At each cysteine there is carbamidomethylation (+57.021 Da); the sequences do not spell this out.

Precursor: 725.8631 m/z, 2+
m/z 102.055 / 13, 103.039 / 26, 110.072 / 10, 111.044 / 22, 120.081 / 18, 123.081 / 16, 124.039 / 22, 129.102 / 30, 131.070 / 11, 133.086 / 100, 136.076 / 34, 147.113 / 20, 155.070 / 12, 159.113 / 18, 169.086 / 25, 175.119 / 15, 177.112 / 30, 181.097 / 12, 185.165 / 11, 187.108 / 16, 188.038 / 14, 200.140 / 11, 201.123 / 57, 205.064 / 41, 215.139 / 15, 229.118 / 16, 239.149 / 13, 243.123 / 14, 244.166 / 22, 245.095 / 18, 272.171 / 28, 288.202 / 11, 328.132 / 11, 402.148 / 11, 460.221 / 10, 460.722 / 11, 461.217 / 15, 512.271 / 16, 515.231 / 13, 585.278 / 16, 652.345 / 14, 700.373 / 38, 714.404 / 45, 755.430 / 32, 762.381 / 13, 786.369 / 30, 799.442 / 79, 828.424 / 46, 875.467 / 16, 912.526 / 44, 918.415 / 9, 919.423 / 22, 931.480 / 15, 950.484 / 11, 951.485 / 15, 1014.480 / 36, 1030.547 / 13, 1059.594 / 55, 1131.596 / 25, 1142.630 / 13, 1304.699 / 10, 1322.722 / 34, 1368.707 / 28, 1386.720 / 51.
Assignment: M(ox)PM(ox)FIVNTNVPR
Est. probability: 99%
Not ruled out: nothing close
Chemical formula: C63H103N17O18S2
Theoretical neutral mass: 1449.7108 Da
Intensity explained: 23%
Cleavages seen: 8 of 11
From protein: Macrophage migration inhibitory factor (MIF, P14174)
Protein positions: 1-12
Species: Homo sapiens
Neutral mass: 1449.712 Da
Stretches of unproven order: N7-V10
Identified fragments: imm. F (120.081); y1 (175.119); b2-CH4SO (181.097); b2 (245.095); y2 (272.171); b3-CH4SO (328.132); y11++ (652.345); y6 (700.373); y7 (799.442); y8 (912.526); y9 (1059.594); y10-CH4SO (1142.630)

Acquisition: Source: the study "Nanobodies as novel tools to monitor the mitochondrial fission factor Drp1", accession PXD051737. The sample under study is from Homo sapiens. Enzyme: trypsin. MS/MS acquired on Q Exactive HF. Fragment peaks have been charge-reduced to 1+ wherever their charge could be determined.